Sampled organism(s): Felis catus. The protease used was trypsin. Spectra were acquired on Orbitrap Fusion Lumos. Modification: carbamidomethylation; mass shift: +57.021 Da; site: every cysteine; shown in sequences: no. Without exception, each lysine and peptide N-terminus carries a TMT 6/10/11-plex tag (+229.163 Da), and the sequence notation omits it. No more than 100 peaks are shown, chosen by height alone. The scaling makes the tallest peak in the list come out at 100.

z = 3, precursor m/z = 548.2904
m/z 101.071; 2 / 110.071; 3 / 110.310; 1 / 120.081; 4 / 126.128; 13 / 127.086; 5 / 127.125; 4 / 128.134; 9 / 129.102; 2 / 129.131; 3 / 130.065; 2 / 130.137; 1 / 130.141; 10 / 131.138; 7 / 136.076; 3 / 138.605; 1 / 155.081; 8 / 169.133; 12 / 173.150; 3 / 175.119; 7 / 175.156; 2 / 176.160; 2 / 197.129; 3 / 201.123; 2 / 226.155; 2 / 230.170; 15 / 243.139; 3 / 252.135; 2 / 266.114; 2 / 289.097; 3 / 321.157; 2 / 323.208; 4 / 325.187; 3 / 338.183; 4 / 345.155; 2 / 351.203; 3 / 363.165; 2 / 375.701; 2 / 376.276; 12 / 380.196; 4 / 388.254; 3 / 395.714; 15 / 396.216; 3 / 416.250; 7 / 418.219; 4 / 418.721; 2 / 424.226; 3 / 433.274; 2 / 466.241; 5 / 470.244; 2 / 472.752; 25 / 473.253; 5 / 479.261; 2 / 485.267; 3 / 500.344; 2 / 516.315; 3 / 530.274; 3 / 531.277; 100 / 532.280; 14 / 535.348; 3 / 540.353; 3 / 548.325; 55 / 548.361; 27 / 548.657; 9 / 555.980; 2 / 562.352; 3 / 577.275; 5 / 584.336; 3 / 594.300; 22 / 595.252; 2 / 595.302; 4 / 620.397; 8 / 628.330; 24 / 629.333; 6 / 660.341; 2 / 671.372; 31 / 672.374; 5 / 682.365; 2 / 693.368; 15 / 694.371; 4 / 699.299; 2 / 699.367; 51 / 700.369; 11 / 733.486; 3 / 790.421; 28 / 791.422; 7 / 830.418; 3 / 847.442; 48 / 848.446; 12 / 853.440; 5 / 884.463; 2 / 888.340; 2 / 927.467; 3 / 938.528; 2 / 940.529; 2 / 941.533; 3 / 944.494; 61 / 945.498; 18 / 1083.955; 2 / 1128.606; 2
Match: WDPAPGPVQQYR - 0.99
Formula: C73[13C]4H112N19[15N]O20
Theoretical neutral mass: 1641.8466 Da
Precursor error: +1.7 ppm
Share of listed intensity explained: 75%
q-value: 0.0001
From protein: Collagen type XII alpha 1 chain (COL12A1, A0ABI7XGY5)
Protein's organism: Felis catus
Explained peaks: 531.277 is b2, 944.494 is y8, 699.367 is b4, 847.442 is y7, 671.372 is a4, 790.421 is y6, 472.752 is y8²⁺, 628.330 is b3, 594.300 is y4, 945.498 is y8 M+1, 230.170 is whole tag, 395.714 is y6²⁺, 693.368 is y5, 532.280 is b2 M+1, 126.128 is tag reporter, 848.446 is y7 M+1, 169.133 is internal-PV-CO, 700.369 is b4 M+1, 130.141 is tag reporter, 128.134 is tag reporter, 155.081 is internal-PG, 175.119 is y1, 416.250 is b1, 791.422 is y6 M+1, 131.138 is tag reporter, 629.333 is b3 M+1, 466.241 is y3, 672.374 is a4 M+1, 473.253 is y8²⁺ M+1, 577.275 is y4-NH3, 853.440 is b6, 127.086 is internal-PG-CO, 694.371 is y5 M+1, 127.125 is tag reporter, 595.302 is y4 M+1, 338.183 is y2, 197.129 is internal-PV, 927.467 is y8-NH3, 396.216 is y6²⁺ M+1, 424.226 is y7²⁺, 325.187 is internal-PVQ, 830.418 is y7-NH3, 351.203 is internal-PGPV, 136.076 is immonium Y, 129.131 is tag reporter, 388.254 is a1, 101.071 is immonium Q, 321.157 is y2-NH3, 252.135 is internal-PGP, 479.261 is internal-PGPVQ, 130.137 is tag reporter